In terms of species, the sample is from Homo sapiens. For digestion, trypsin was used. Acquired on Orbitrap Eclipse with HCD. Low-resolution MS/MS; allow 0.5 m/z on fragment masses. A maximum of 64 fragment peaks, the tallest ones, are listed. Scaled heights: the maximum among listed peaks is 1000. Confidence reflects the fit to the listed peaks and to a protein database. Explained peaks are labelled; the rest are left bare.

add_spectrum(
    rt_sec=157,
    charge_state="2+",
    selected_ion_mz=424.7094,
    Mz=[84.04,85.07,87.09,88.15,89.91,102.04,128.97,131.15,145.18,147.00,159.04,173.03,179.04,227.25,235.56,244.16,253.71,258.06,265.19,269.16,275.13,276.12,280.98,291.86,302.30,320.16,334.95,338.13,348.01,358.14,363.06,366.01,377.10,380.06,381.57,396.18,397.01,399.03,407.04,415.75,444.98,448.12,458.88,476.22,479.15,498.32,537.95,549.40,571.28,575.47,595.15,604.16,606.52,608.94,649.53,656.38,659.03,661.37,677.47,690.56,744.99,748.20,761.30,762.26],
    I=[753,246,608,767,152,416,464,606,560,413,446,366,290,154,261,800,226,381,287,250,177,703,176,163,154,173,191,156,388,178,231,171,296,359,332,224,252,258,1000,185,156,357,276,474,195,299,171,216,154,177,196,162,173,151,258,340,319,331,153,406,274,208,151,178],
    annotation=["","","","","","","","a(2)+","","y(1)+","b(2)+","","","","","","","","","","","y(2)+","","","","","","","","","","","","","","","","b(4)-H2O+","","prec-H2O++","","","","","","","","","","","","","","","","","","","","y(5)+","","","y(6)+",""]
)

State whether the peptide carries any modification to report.
No, none.

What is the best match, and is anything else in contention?
SAEEREK (high)